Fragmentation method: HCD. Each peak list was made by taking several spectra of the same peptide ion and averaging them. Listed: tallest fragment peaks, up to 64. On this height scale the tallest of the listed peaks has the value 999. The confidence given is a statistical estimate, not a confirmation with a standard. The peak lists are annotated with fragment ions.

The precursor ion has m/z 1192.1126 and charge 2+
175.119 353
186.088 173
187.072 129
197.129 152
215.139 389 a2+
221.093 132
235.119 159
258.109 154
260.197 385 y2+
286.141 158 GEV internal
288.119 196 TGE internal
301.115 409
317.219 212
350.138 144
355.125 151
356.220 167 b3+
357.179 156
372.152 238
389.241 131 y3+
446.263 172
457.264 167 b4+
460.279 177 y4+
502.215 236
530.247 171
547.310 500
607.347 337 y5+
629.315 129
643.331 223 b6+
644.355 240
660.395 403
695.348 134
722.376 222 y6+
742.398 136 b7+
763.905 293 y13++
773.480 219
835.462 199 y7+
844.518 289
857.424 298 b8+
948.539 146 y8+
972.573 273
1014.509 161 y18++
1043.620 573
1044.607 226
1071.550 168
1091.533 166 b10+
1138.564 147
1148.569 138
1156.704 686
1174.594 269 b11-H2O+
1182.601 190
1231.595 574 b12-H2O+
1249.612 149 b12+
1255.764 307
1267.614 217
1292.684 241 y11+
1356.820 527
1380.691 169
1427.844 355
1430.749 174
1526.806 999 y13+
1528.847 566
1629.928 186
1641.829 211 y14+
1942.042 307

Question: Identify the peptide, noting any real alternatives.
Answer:
#1 LEITGEVDPHTGWIIDFAELK [0.99]

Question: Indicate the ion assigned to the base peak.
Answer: The peak at m/z 1526.806 comes from y13+, that is, the last 13 residues (PHTGWIIDFAELK), charge 1+.